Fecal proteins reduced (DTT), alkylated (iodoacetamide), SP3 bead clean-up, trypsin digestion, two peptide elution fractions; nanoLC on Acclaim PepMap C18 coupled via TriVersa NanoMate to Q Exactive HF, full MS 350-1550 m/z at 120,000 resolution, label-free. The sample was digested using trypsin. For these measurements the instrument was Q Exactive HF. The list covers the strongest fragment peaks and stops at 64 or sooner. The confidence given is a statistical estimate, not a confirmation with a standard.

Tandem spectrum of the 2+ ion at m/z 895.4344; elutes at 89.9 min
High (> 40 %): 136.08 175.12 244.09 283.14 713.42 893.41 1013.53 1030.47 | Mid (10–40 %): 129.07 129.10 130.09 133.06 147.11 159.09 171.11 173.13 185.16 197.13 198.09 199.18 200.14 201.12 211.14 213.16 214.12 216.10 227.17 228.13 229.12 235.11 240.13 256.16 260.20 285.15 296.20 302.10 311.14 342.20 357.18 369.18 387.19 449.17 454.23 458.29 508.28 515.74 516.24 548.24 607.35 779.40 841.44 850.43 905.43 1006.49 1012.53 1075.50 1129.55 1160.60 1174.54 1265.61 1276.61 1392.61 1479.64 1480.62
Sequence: IVDDAFVHGYSYFTR
Match confidence: highly likely
Mods: none
Molecular formula: C84H116N20O24
Calculated mass: 1788.8471 Da
Mass error: +4.0 ppm
Bonds covered: 6 of 14
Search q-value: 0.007
Precursor neutral mass: 1788.854 Da
Order not fixed by the main ion series: I1-V2, D3-A5, G9-T14
Peak annotations: 175.12 = y(1); 893.41 = y(7); 1030.47 = y(8); 515.74 = y(8)++; 1129.55 = y(9); 1276.61 = y(10); 213.16 = b(2); 185.16 = a(2); 302.10 = internal DDA; 449.17 = internal DDAF; 136.08 = immonium Y; 516.24 = y(8)++ isotope